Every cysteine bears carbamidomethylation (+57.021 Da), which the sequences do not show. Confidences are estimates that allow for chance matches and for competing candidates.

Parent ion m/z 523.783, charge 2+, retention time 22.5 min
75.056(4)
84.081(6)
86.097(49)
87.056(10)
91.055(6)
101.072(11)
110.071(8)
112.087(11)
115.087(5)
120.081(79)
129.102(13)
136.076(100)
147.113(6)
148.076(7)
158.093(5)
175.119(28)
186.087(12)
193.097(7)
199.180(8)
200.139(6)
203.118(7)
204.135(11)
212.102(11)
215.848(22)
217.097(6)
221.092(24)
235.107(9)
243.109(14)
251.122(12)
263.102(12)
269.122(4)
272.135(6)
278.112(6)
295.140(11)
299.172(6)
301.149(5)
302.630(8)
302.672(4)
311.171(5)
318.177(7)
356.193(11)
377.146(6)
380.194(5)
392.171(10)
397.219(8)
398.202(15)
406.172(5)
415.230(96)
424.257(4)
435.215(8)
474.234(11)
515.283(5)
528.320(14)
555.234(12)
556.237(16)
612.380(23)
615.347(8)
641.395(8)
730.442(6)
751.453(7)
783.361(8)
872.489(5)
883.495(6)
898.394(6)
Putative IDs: {"YGGQLIPNGK": 0.99}
Modifications: none
Elemental formula: C47H75N13O14
Intensity explained: 54%
Cleavages seen: 9 of 9
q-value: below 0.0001
Protein match: Filamin (EmuJ_000859700, A0A068YFL8)
Species: Echinococcus multilocularis
Precursor neutral mass: 1045.551 Da
Order taken from the database: none
Marked peaks: y1 = 147.113 | y2 = 204.135 | y3 = 318.177 | y4 = 415.230 | y5 = 528.320 | y6 = 641.395 | y9 = 883.495 | b2 = 221.092 | b3 = 278.112 | b4 = 406.172 | y1-H2O = 129.102 | y3-NH3 = 301.149 | y4-H2O = 397.219 | y4-NH3 = 398.202 | a2 = 193.097 | GQ-CO internal = 158.093 | GQ internal = 186.087 | PN internal = 212.102 | GGQ internal = 243.109 | PNG internal = 269.122 | GQL internal = 299.172 | GGQL internal = 356.193 | imm. K-NH3 = 84.081 | imm. L/I = 86.097 | imm. N = 87.056 | imm. Q = 101.072 | imm. Y = 136.076

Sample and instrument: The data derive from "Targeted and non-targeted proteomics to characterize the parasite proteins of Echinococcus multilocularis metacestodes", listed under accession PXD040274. Sample source (organism): Echinococcus multilocularis. Experimental condition: material: metacestode vesicle tissue; method: nanoLC C18, Q Exactive, data-dependent label-free. Proteins were subjected to digestion with trypsin. How were the ions fragmented? By HCD.